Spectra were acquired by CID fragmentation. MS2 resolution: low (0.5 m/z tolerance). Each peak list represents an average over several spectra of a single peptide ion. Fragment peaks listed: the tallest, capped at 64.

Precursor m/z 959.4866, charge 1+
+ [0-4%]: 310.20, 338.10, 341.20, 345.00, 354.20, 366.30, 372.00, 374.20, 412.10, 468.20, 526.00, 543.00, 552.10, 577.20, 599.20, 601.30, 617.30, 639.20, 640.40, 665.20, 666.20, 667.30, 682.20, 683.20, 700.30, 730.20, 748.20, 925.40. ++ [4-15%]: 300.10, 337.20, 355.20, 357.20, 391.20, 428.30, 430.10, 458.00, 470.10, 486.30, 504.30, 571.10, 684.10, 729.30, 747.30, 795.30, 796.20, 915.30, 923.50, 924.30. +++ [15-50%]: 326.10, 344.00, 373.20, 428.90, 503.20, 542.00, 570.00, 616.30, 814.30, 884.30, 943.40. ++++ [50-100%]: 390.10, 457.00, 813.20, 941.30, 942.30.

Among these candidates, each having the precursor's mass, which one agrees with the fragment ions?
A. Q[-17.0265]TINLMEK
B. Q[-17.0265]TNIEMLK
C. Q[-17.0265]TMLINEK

C fits best.

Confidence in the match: secure, 99%
Peak assignments:
* 390.10 = y3
* 503.20 = y4
* 616.30 = y5
* 747.30 = y6
* 344.00 = b3
* 457.00 = b4
* 813.20 = b7
* 795.30 = b7-18
* 941.30 = parent-18
* 391.20 = y3 M+1
* 458.00 = b4 M+1
* 504.30 = y4 M+1
* 617.30 = y5 M+1
* 748.20 = y6 M+1
* 796.20 = b7-18 M+1
* 814.30 = b7 M+1